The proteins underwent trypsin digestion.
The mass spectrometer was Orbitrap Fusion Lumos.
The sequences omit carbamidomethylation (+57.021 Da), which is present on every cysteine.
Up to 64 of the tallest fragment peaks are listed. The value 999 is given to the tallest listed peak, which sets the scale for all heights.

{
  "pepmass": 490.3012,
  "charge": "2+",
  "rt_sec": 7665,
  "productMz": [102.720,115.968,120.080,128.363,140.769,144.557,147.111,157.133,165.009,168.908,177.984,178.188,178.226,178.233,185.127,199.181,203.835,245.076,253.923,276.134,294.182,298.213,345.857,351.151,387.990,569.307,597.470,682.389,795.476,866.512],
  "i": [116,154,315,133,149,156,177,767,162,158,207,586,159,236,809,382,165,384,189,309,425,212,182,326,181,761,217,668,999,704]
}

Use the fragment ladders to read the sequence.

The neutral mass of the precursor (m/z 490.3012, 2+) is 978.588 Da.

y-ion ladder, read starting at the C-terminus, from H2O plus a proton (19.018):
y1 147.111: +128.093 = K
y2 294.182: +147.071 = F
y(n) 569.307: +275.125 = tentatively F + Q, or K + M(+15.99), order unknown
y(n) 682.389: +113.082 = L/I
y(n) 795.476: +113.087 = L/I
y(n) 866.512: +71.036 = A
Between the last y ion and the whole peptide (MH+): 113.08 = L/I

b ladder, starting at 1.007 for a proton, read from the N-terminus:
b2 185.127: +184.120 = tentatively A + L/I, order unknown
b3 298.213: +113.086 = L/I

Partial sequence: LALL[275.125 Da]FK. Read L as L or I.

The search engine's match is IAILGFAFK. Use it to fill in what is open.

GFA accounts for the 275.125 gap (calc. 275.127).
Whole peptide: calculated 978.590 Da, measured 978.588.

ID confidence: 99%
Annotated peaks: imm. F = 120.080, y1 = 147.111, a2 = 157.133, b2 = 185.127, int(GFA) = 276.134, y2 = 294.182, b3 = 298.213, y5 = 569.307, y6 = 682.389, y7 = 795.476, y8 = 866.512